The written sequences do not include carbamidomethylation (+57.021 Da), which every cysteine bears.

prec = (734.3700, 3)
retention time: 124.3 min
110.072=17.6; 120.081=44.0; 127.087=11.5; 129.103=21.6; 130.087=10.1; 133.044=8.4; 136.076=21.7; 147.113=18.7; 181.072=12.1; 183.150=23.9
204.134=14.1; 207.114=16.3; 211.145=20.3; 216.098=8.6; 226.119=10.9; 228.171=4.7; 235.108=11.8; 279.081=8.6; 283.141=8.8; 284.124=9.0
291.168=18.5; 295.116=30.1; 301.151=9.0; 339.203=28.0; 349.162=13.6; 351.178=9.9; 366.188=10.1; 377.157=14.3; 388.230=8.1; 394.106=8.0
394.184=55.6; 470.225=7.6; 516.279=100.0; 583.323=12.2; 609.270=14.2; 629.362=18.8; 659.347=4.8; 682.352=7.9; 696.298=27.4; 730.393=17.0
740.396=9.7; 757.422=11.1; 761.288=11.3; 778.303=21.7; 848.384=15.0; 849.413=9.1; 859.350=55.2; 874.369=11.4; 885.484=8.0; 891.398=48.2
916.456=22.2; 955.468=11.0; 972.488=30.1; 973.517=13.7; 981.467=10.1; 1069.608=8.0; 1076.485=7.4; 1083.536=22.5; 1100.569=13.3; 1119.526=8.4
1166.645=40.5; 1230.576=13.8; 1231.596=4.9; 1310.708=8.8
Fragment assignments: [(147.113, "y1"), (204.134, "y2"), (291.168, "y3"), (516.279, "y5"), (629.362, "y6"), (757.422, "y7"), (885.484, "y8"), (1100.569, "y10"), (1310.708, "y12"), (181.072, "b1"), (295.116, "b2"), (394.184, "b3"), (891.398, "b8"), (129.103, "y1-H2O"), (130.087, "y1-NH3"), (740.396, "y7-NH3"), (377.157, "b3-NH3"), (761.288, "b7-NH3"), (874.369, "b8-NH3"), (366.188, "a3"), (183.150, "LP-CO internal"), (211.145, "LP internal"), (216.098, "QS internal"), (226.119, "PQ internal"), (339.203, "PLQ internal"), (682.352, "PLQSQQ internal"), (110.072, "immonium H")]
Hits:
1. (+43.01)-HNVPDDGLPLQSQQLPQSGK, 99%
Modifications: carbamylation on the N-terminus
Precursor error: +0.4 ppm
Intensity explained: 50%
Bond coverage: 12 of 19
Organism: Homo sapiens
Measured neutral mass: 2200.088 Da

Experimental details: The sample under study is from Homo sapiens. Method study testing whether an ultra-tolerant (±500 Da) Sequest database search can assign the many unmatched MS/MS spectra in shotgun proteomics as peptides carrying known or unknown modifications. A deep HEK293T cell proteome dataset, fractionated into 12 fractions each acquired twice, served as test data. Proteins were subjected to digestion with trypsin. Method used for fragmentation: HCD.